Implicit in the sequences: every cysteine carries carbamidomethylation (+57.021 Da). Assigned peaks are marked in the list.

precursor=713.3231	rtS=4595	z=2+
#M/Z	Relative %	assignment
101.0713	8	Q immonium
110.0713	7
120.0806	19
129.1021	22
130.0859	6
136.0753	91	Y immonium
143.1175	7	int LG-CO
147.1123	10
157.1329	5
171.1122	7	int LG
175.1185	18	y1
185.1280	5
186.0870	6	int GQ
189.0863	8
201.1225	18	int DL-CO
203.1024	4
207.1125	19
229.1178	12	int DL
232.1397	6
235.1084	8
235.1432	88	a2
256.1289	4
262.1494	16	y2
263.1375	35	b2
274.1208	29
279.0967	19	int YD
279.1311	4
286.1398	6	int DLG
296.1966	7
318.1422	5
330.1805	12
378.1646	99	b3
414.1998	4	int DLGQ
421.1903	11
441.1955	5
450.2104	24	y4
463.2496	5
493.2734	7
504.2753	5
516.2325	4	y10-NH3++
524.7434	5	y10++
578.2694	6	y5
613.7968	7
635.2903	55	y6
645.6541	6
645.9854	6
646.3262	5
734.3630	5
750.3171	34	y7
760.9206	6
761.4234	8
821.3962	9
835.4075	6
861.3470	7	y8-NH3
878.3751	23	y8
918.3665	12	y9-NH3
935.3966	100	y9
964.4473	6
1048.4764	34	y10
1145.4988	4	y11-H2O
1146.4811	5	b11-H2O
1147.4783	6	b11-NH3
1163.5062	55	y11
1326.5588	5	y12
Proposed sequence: VYDLGQDGQGMSR
Est. probability: 99%
Modified residues: none
Elemental formula: C58H92N18O22S
Error: -2.6 ppm
Matched intensity: 75%
Bond coverage: 11 of 12
Organism: Homo sapiens
Measured neutral mass: 1424.632 Da

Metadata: Source organism: Homo sapiens. Sample details: strain: K562; treatment: none (nuclear proteome); extract: nuclear extract, FASP digest; method: label-free, UPS2 spike-in. Spectra were acquired by HCD fragmentation.